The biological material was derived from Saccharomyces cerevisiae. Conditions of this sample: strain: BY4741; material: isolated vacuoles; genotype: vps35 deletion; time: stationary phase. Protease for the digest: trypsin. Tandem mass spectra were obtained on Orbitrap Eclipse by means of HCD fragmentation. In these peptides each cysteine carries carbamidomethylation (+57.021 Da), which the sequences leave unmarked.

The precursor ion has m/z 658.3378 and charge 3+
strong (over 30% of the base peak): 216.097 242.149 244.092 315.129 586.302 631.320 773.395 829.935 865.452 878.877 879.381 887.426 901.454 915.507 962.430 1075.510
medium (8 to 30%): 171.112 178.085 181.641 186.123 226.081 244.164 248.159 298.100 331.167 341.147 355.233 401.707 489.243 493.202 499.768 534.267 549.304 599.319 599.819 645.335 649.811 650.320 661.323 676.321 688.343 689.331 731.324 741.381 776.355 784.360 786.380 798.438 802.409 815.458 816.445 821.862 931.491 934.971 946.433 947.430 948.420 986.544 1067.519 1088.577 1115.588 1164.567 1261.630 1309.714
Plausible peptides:
- NEALGLNPPHGLDM[Oxidation]HITK, 0.90
Chemical formula: C85H137N25O27S | Monoisotopic mass: 1971.9836 Da | Precursor error: +4.0 ppm | Intensity explained: 35% | Cleavages seen: 9 of 17 | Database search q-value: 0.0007 | Source protein: 30 kDa heat shock protein (HSP30, P25619) | Residues: 12-29 | Measured neutral mass: 1971.992 Da
Peaks accounted for:
216.10	a(2)
226.08	b(2)-H2O
244.09	b(2)
248.16	y(2)
298.10	b(3)-NH3
315.13	b(3)
534.27	y(9)^2
599.32	y(11)-CH4SO^2
599.82	y(11)-CH4SO^2 iso1
631.32	y(11)^2
645.34	y(5)
688.34	y(12)^2
773.40	y(14)^2
829.94	y(15)^2
865.45	y(16)^2
1067.52	y(9)
1164.57	y(10)
1261.63	y(11)
Likely co-fragmented peptide: LQLWDTAGQER/2 at m/z 658.83, with b(2) 242.15, b(3) 355.23, y(4) 489.24, y(6) 661.32, y(7) 776.36, y(8) 962.43, y(9) 1075.51